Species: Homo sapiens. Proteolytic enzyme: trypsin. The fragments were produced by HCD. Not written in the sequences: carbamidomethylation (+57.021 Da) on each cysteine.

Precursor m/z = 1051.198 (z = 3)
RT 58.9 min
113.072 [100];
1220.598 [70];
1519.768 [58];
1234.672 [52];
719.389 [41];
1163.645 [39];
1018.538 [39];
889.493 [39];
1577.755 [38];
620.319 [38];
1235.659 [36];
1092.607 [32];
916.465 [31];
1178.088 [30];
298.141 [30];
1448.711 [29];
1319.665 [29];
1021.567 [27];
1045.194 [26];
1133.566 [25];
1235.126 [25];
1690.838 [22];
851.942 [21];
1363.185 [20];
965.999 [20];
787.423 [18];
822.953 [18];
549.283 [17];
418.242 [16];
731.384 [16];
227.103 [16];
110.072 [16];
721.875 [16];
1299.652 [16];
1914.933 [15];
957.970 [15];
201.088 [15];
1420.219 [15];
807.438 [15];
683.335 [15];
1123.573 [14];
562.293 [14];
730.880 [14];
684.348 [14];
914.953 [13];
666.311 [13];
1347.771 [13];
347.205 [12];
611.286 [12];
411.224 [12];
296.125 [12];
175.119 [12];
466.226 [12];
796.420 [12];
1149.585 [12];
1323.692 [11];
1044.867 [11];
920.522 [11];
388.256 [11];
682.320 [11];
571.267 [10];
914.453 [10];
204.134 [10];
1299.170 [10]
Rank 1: (ac)-AAELGAELGAQAISHLEEVSDEGIVAMATAR (confidence 0.90)
Theoretical neutral mass: 3150.5503 Da
Explained intensity: 48%
Bond coverage: 20 of 30
Protein: Probable imidazolonepropionase (AMDHD1, Q96NU7)
Location: 269-299
Taxon: Homo sapiens
Neutral mass: 3150.572 Da
Fragment annotation: immonium H at 110.072, y1 at 175.119, internal-AE at 201.088, b3-H2O at 296.125, y3 at 347.205, y4 at 418.242, b5-H2O at 466.226, y5 at 549.283, y6 at 620.319, b7-H2O at 666.311, y7 at 719.389, y9 at 889.493, y17++ at 914.453, y17++ isotope at 914.953, y18++ at 957.970, y10 at 1018.538, precursor-H2O+++ at 1045.194, y11 at 1133.566, y22++ at 1149.585, y23++ at 1178.088, y12 at 1220.598, y13 at 1319.665, y27++ at 1363.185, y14 at 1448.711, y30++ at 1519.768, y15 at 1577.755, y16 at 1690.838, y18 at 1914.933